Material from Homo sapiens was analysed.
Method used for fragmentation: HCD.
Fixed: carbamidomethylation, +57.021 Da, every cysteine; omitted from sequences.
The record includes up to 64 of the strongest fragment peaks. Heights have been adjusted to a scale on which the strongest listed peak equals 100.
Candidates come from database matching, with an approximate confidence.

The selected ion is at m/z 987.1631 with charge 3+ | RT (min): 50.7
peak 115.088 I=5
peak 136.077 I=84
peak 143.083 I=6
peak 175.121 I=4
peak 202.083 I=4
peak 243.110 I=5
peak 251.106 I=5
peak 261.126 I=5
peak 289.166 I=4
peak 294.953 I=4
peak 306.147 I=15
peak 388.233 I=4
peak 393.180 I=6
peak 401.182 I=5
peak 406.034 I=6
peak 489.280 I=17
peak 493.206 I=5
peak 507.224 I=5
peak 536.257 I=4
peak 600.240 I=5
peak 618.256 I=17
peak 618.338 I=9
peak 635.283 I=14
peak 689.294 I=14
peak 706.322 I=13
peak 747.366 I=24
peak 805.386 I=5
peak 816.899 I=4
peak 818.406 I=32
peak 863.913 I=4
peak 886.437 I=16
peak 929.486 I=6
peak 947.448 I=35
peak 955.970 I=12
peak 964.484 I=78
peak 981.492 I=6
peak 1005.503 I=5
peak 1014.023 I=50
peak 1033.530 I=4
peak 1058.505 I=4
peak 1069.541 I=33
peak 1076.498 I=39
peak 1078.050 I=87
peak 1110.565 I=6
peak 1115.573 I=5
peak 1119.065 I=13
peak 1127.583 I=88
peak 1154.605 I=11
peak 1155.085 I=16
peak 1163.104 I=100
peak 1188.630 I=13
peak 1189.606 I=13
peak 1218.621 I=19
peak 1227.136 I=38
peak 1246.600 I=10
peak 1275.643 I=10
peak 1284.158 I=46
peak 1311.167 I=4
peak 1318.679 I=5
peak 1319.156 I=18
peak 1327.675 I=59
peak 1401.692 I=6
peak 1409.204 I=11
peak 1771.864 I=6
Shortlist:
#1 AAYSNQAVQVRPSLNNGLEEAEETVNR [99%]
Modifications: none
Calculated mass: 2958.4431 Da
Intensity explained: 90%
Order not fixed by the main ion series: P12-N16, G17-L18
Peak labels:
peak 115.088 I=5 = a2
peak 136.077 I=84 = immonium Y
peak 143.083 I=6 = b2
peak 175.121 I=4 = y1
peak 202.083 I=4 = internal SN
peak 243.110 I=5 = internal NQ
peak 251.106 I=5 = internal YS
peak 261.126 I=5 = n/a
peak 289.166 I=4 = y2
peak 294.953 I=4 = n/a
peak 306.147 I=15 = b3
peak 388.233 I=4 = y3
peak 393.180 I=6 = b4
peak 401.182 I=5 = internal SNQA
peak 406.034 I=6 = n/a
peak 489.280 I=17 = y4
peak 493.206 I=5 = internal YSNQ
peak 507.224 I=5 = b5
peak 536.257 I=4 = n/a
peak 600.240 I=5 = n/a
peak 618.256 I=17 = b6-NH3
peak 618.338 I=9 = n/a
peak 635.283 I=14 = b6
peak 689.294 I=14 = b7-NH3
peak 706.322 I=13 = b7
peak 747.366 I=24 = y6
peak 805.386 I=5 = b8
peak 816.899 I=4 = n/a
peak 818.406 I=32 = y7
peak 863.913 I=4 = n/a
peak 886.437 I=16 = y16++
peak 929.486 I=6 = n/a
peak 947.448 I=35 = y8
peak 955.970 I=12 = y17-NH3++
peak 964.484 I=78 = y17++
peak 981.492 I=6 = prec-NH3+++
peak 1005.503 I=5 = y18-NH3++
peak 1014.023 I=50 = y18++
peak 1033.530 I=4 = n/a
peak 1058.505 I=4 = n/a
peak 1069.541 I=33 = y19-NH3++
peak 1076.498 I=39 = y9
peak 1078.050 I=87 = y19++
peak 1110.565 I=6 = n/a
peak 1115.573 I=5 = n/a
peak 1119.065 I=13 = y20-NH3++
peak 1127.583 I=88 = y20++
peak 1154.605 I=11 = n/a
peak 1155.085 I=16 = n/a
peak 1163.104 I=100 = y21++
peak 1188.630 I=13 = b11
peak 1189.606 I=13 = n/a
peak 1218.621 I=19 = y22-NH3++
peak 1227.136 I=38 = y22++
peak 1246.600 I=10 = y11
peak 1275.643 I=10 = y23-NH3++
peak 1284.158 I=46 = y23++
peak 1311.167 I=4 = n/a
peak 1318.679 I=5 = y24-H2O++
peak 1319.156 I=18 = y24-NH3++
peak 1327.675 I=59 = y24++
peak 1401.692 I=6 = n/a
peak 1409.204 I=11 = y25++
peak 1771.864 I=6 = y16